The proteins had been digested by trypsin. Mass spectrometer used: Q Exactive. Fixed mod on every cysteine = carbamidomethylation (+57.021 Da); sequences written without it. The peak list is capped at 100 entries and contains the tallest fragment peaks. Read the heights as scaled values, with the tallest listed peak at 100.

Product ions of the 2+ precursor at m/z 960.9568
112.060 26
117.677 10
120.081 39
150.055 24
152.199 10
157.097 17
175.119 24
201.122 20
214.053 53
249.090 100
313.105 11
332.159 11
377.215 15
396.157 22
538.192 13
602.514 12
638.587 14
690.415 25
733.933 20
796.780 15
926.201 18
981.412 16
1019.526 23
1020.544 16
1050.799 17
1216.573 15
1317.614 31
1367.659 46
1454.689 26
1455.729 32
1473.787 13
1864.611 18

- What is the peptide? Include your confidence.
  TM(ox)FASGYQDVDTVITTR
Confidence in the match: confident, 99%

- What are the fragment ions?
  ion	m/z
F immonium	120.081
y1	175.119
internal TV	201.122
b2	249.090
b3-CH4SO	332.159
y3	377.215
b3	396.157
y6	690.415
y9	1019.526
y12	1367.659
y13	1454.689